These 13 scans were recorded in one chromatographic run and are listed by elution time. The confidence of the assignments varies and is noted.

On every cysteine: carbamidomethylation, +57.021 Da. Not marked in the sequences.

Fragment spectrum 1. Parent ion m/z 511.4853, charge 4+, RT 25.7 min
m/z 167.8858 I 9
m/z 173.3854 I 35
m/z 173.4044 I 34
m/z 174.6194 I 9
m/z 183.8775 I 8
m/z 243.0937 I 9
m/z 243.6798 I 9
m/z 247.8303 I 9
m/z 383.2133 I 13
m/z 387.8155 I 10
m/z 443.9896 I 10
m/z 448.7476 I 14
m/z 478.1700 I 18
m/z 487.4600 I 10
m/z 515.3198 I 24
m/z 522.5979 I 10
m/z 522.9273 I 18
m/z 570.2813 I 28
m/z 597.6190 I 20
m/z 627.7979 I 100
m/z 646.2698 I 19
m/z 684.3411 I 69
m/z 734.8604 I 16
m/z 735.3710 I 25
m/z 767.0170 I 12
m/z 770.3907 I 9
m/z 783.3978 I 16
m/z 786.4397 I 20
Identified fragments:
  627.7979 y(10)^2
  684.3411 y(11)^2
  570.2813 y(9)^2
  478.1700 b(4)
  522.9273 y(13)^3 13C
  783.3978 y(13)^2
  734.8604 y(12)^2
  383.2133 y(3)
  522.5979 y(13)^3
Proposed peptide: SM(ox)QDPTLDDEIRQDHAR
Posterior probability: 90%

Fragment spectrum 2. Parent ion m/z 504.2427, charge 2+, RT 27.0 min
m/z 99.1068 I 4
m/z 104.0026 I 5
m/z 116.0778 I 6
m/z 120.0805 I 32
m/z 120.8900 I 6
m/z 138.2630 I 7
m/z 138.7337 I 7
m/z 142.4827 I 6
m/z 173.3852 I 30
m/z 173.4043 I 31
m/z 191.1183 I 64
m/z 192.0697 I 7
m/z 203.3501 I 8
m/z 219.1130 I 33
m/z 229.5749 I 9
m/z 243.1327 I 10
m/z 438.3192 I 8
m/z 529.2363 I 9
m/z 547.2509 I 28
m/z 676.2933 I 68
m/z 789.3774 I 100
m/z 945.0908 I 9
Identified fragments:
  789.3774 y(6)
  676.2933 y(5)
  191.1183 a(2)
  219.1130 b(2)
  120.0805 immonium F
  547.2509 y(4)
  243.1327 internal LE
  529.2363 y(4)-H2O
Proposed peptide: AFLEENQ(deam)R
Posterior probability: 45%
Other contenders: AFLEEN(deam)QR, 20%

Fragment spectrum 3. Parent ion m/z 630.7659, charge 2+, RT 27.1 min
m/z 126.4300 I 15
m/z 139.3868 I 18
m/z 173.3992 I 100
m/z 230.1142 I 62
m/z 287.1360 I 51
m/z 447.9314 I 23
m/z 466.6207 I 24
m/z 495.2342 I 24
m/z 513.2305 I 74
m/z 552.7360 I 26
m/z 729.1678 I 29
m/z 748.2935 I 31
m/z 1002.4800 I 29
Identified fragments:
  513.2305 y(5)
  230.1142 y(2)
  287.1360 y(3)
  748.2935 b(6)
Proposed peptide: M(ox)CPIETPEGPN
Posterior probability: 75%

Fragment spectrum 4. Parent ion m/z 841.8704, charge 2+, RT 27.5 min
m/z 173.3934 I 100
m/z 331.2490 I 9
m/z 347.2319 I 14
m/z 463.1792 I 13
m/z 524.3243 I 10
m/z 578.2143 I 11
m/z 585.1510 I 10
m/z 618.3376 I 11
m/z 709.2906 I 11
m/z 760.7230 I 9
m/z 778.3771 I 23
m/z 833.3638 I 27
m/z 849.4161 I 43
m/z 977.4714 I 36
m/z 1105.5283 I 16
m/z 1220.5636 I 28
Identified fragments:
  849.4161 y(8)
  977.4714 y(9)
  1220.5636 y(11)
  833.3638 parent-NH3^2
  778.3771 y(7)
  1105.5283 y(10)
  347.2319 y(3)
  463.1792 b(4)
  578.2143 b(5)
  618.3376 y(6)
Proposed peptide: FGEEDQQACEAASIK
Posterior probability: 99%

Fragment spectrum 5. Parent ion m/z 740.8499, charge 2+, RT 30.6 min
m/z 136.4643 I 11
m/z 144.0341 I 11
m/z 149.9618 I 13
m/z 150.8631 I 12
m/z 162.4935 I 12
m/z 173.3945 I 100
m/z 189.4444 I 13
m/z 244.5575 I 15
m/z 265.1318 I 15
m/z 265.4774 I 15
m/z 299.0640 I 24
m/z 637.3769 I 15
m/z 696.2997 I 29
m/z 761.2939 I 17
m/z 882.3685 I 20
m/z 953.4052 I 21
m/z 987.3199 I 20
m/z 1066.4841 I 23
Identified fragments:
  696.2997 y(6)
  1066.4841 y(10)
  953.4052 y(9)
  882.3685 y(8)
Proposed peptide: DVTVLAADPDHAQE
Posterior probability: 90%

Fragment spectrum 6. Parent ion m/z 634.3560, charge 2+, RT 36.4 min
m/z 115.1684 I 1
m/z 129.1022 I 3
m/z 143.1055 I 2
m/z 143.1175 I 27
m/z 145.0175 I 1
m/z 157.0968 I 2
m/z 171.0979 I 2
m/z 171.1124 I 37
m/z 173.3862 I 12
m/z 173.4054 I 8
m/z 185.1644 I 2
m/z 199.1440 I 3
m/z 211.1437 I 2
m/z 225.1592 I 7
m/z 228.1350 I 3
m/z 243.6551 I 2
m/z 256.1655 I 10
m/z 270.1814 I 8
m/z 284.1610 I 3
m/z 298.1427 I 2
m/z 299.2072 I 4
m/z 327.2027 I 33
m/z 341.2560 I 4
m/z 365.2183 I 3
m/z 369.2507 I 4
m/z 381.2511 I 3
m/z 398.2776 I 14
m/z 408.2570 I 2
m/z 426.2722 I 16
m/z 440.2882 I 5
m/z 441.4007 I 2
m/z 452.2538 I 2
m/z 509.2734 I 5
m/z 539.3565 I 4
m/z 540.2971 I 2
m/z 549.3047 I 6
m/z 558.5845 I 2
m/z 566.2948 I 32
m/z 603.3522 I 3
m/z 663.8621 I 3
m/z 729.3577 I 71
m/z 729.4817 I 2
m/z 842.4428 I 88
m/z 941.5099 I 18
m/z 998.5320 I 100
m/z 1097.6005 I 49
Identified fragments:
  998.5320 y(10)
  842.4428 y(8)
  729.3577 y(7)
  1097.6005 y(11)
  171.1124 b(2)
  327.2027 b(4)
  566.2948 y(6)
  143.1175 a(2)
  941.5099 y(9)
  426.2722 b(5)
  398.2776 a(5)
  256.1655 internal VVG
  270.1814 b(3)
  549.3047 y(11)^2
  509.2734 y(5)
  539.3565 b(6)
  299.2072 a(4)
  369.2507 internal VGVI
  365.2183 y(3)
  199.1440 internal VV
  129.1022 y(1)-H2O
  452.2538 y(4)
  157.0968 internal VG
  540.2971 y(11)-H2O^2
  408.2570 b(5)-H2O
Proposed peptide: AVVGVIYGGSFAK
Posterior probability: 99%

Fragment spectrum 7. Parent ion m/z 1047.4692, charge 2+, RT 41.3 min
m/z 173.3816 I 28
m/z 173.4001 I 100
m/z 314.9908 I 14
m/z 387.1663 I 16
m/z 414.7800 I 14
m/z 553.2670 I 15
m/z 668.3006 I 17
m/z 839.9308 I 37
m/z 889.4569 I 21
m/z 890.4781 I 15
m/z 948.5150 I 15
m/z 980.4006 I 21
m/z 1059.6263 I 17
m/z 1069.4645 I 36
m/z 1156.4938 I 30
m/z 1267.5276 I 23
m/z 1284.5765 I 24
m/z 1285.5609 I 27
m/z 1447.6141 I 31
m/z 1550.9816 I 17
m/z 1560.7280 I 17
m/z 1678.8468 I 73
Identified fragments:
  1069.4645 y(11)
  1447.6141 y(14)
  1156.4938 y(12)
  1284.5765 y(13)
  1267.5276 y(13)-NH3
  1560.7280 y(15)
  668.3006 y(6)
  387.1663 b(3)
  553.2670 y(5)
Proposed peptide: WAEFLYQSGGGVMN(deam)STMSK
Posterior probability: 90%

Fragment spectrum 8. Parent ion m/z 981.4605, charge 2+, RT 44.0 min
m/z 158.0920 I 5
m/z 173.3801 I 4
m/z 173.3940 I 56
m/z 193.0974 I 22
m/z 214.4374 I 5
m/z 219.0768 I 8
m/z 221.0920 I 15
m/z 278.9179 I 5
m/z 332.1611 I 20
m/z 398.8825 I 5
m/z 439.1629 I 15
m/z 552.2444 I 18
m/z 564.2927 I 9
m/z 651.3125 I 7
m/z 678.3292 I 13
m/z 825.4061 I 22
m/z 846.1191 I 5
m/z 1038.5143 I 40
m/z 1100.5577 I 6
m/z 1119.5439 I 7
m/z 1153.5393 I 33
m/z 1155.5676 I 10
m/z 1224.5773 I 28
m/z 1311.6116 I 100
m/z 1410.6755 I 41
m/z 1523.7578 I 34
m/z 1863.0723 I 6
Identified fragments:
  1311.6116 y(13)
  1410.6755 y(14)
  1038.5143 y(10)
  1523.7578 y(15)
  1153.5393 y(11)
  1224.5773 y(12)
  193.0974 a(2)
  825.4061 y(7)
  332.1611 internal W(diox)L
  552.2444 b(4)
  221.0920 b(2)
  439.1629 b(3)
  678.3292 y(6)
  564.2927 y(5)
  651.3125 b(5)
  158.0920 y(1)-NH3
Proposed peptide: GYW(diox)LVSADGGVFNFGNAR
Posterior probability: 90%

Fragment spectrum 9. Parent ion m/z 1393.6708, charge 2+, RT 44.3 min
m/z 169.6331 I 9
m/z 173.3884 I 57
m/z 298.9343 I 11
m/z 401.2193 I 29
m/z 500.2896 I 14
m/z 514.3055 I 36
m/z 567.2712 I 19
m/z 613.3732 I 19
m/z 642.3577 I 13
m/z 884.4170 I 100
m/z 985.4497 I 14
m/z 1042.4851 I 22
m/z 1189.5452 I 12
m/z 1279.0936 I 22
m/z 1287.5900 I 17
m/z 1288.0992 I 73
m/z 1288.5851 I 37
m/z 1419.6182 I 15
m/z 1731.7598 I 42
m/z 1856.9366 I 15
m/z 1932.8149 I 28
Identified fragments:
  884.4170 y(8)
  1731.7598 y(16)
  514.3055 b(5)
  401.2193 internal PGFV
  1932.8149 y(19)
  1279.0936 y(25)-NH3^2
  1042.4851 y(10)
  567.2712 y(5)
  613.3732 b(6)
  1287.5900 y(25)^2
  1419.6182 y(13)
  985.4497 y(9)
  642.3577 internal PGFVIQ
  1189.5452 y(11)
Proposed peptide: VIPGFVIQGGSPTNN(deam)DFGTPGYSFADK
Posterior probability: 60%
Other contenders: VIPGFVIQGGSPTN(deam)NDFGTPGYSFADK, 25%

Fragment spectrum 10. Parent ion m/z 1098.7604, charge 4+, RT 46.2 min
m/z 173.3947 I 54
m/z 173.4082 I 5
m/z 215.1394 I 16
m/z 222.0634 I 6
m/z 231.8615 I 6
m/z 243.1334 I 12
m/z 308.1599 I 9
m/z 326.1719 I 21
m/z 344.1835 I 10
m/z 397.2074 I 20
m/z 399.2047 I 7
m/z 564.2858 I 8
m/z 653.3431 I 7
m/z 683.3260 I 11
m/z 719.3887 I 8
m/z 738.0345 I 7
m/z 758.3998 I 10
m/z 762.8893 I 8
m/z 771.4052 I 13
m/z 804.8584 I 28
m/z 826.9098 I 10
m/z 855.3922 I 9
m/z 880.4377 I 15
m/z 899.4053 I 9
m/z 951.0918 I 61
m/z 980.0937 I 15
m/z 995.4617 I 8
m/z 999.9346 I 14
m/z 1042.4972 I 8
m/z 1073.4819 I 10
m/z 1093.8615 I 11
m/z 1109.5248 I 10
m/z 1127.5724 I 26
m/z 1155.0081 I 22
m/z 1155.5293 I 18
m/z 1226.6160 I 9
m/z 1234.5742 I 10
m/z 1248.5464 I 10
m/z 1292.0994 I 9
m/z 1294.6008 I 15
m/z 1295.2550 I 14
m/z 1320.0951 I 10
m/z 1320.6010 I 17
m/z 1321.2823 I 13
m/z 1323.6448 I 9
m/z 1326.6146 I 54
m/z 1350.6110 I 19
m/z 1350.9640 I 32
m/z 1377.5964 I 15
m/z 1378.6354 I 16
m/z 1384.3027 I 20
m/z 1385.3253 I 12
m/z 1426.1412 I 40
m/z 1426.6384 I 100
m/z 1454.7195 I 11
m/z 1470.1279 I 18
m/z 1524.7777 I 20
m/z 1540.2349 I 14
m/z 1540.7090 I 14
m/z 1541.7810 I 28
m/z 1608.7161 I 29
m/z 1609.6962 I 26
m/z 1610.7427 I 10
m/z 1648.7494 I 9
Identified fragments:
  1426.6384 y(26)^2 13C
  951.0918 y(26)^3
  1326.6146 y(36)^3
  1426.1412 y(26)^2
  1608.7161 y(14)
  1541.7810 b(14)
  804.8584 y(14)^2
  1155.0081 y(20)^2
  326.1719 b(3)-H2O
  397.2074 b(4)-H2O
  1320.6010 y(24)^2 13C
  215.1394 a(2)
  1377.5964 y(25)^2
  980.0937 y(27)^3
  999.9346 y(18)^2
  771.4052 b(14)^2
  243.1334 b(2)
  1454.7195 b(13)
  344.1835 b(3)
  1073.4819 y(19)^2
  1320.0951 y(24)^2
  1109.5248 y(9)
  1323.6448 b(12)-H2O
  855.3922 y(15)^2
  719.3887 y(6)
  1042.4972 b(20)^2
  399.2047 internal PPFG
Proposed peptide: ELTAPPFGHFPFLSPN(deam)GSSVYFTTSTPGSEETCESDIEKK
Posterior probability: 85%

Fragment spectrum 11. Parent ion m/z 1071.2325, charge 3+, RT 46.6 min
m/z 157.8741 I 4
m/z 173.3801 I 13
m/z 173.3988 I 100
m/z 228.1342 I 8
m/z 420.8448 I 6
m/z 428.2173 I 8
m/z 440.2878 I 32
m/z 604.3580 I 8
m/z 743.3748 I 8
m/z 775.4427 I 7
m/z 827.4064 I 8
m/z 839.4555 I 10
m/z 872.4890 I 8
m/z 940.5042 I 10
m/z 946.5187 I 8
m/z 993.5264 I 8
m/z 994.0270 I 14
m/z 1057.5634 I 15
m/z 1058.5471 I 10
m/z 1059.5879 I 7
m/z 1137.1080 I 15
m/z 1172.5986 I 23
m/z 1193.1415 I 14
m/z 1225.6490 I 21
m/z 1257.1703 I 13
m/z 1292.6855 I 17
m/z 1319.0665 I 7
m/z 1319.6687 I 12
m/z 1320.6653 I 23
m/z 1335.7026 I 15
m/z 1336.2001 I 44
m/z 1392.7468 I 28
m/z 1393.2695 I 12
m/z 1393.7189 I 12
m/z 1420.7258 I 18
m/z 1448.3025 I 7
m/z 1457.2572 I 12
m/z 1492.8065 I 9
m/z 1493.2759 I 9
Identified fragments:
  1336.2001 y(26)^2 13C
  440.2878 y(4)
  1320.6653 y(13) 13C
  1172.5986 y(12)
  1225.6490 b(12)
  1420.7258 y(14)
  1057.5634 y(11)
  1335.7026 y(26)^2
  994.0270 y(20)^2 13C
  1319.6687 y(13)
  839.4555 b(17)^2
  940.5042 b(10)
  872.4890 y(8)
  228.1342 b(3)
  993.5264 y(20)^2
  946.5187 b(19)^2
  428.2173 b(5)
Proposed peptide: AGVAELSAQLERPNLGALTFDGGAVDFAPPVK isolated at M+1
Posterior probability: 80%
Other contenders: AGVAELSAQLERPN(deam)LGALTFDGGAVDFAPPVK, 5%

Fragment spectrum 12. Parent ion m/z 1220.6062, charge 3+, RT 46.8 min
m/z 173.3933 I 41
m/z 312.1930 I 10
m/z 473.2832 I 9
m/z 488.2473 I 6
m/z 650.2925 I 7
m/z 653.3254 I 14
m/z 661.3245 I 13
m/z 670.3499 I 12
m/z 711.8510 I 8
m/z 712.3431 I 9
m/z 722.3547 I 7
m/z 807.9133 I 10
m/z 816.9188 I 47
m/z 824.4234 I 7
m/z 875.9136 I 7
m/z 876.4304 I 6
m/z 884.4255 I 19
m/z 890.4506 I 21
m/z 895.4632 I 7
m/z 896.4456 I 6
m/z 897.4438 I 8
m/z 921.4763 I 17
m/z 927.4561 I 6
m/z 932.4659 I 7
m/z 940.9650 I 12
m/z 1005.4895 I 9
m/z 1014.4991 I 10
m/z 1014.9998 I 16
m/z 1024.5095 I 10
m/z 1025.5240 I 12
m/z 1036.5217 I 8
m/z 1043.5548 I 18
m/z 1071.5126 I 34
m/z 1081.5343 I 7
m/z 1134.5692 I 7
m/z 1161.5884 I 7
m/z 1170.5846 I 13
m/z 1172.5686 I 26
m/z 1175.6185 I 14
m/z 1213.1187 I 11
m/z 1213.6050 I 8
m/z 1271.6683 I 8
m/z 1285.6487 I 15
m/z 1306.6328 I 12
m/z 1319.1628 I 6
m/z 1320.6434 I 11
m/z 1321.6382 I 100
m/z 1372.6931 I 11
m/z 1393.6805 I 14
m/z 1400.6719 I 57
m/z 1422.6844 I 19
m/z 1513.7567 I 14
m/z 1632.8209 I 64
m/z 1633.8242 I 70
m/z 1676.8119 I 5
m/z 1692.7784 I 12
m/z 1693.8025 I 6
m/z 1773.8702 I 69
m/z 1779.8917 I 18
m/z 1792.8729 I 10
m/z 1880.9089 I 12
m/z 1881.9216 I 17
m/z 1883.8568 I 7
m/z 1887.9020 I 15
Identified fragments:
  1321.6382 y(12)
  1633.8242 y(15) 13C
  1632.8209 y(15)
  816.9188 y(15)^2
  890.4506 y(16)^2
  1422.6844 y(13)
  884.4255 b(18)^2
  1779.8917 y(16)
  1881.9216 b(19) 13C
  921.4763 y(8)
  1014.9998 b(20)^2 13C
  1393.6805 b(15)
  661.3245 y(12)^2
  1306.6328 b(14)
  940.9650 b(19)^2
  1880.9089 b(19)
  670.3499 y(6)-NH3
  1213.1187 y(22)^2
  312.1930 internal PLT
  807.9133 y(15)-H2O^2
  1014.4991 b(20)^2
  1024.5095 b(10)
  473.2832 y(4)
  1005.4895 b(20)-H2O^2
  711.8510 y(13)^2
  1036.5217 y(9)
  1161.5884 b(23)-NH3^2
  875.9136 b(18)-NH3^2
  1081.5343 b(11)
  824.4234 b(8)
  895.4632 b(9)
  932.4659 b(19)-NH3^2
  488.2473 internal PNYI
Proposed peptide: VKGGTAYFAEGPGASPNYIFPLTPSTN(deam)FSVDNLAR
Posterior probability: 90%

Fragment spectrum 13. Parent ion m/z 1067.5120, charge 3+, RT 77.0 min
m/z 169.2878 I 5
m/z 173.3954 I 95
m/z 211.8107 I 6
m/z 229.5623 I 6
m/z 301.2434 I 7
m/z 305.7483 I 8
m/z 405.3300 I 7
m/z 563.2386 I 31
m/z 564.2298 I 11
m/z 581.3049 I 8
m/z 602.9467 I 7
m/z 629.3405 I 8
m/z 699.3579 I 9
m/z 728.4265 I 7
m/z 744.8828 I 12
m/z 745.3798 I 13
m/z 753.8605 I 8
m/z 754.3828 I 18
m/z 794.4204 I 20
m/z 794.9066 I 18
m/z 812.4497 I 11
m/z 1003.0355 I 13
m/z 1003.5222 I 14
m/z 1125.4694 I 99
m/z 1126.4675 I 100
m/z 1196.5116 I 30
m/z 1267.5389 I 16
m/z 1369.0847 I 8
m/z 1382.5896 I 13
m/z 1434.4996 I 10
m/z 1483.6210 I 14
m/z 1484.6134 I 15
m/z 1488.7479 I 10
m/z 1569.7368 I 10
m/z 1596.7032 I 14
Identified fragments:
  1126.4675 y(10) 13C
  1125.4694 y(10)
  563.2386 y(10)^2
  1196.5116 y(11)
  1267.5389 y(12)
  1484.6134 y(14) 13C
  1483.6210 y(14)
  1596.7032 y(15)
  1488.7479 b(15)-NH3
Proposed peptide: QAGINITLSSASFNTVITN(deam)AAPCTSSQASCK
Posterior probability: 60%

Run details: Sample species: Ferrimicrobium acidiphilum DSM 19497. Recorded for this sample: run type: fraction series; strain: DSM 19497; material: cells; fraction: basic reverse phase fraction 02. Proteolytic enzyme: trypsin. The spectra come from Orbitrap Fusion, and fragmentation was by HCD.